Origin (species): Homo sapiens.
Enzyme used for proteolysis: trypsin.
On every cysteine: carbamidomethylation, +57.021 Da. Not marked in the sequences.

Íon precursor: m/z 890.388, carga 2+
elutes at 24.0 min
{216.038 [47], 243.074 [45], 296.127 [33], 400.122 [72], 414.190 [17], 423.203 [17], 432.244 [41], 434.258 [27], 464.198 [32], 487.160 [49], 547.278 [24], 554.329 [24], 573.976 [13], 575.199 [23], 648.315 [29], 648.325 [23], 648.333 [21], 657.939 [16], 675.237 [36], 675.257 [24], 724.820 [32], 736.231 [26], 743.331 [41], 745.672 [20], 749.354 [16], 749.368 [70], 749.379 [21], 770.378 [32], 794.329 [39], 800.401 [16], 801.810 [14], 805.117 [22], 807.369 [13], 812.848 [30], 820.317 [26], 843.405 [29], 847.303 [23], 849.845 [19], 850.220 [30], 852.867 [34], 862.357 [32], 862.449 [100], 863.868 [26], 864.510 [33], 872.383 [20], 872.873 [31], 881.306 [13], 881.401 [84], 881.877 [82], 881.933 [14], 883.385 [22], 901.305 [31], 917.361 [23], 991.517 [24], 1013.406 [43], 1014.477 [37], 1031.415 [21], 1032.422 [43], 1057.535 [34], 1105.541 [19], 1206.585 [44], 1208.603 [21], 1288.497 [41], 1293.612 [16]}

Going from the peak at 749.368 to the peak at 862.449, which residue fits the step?
A difference of 113.081 is observed; it matches leucine or isoleucine (L/I), residue mass 113.084.

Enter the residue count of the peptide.
It contains 16 residues.

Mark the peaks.
432.244 -> y4; 547.278 -> y5; 648.315 -> y6; 749.368 -> y7; 862.449 -> y8; 1105.541 -> y10; 1206.585 -> y11; 1293.612 -> y12; 400.122 -> b3; 487.160 -> b4; 675.237 -> b6; 1031.415 -> b9; 852.867 -> y15-H2O^2; 901.305 -> b8-NH3; 1013.406 -> b9-H2O; 881.877 -> precursor-NH3^2

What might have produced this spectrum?
* GVY(ph)SSTNELTTDSTPK - 99%

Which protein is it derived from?
NEDD4-binding protein 1 (N4BP1, O75113), residues 413 to 428.

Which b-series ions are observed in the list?
b3, b4, b6 and b9.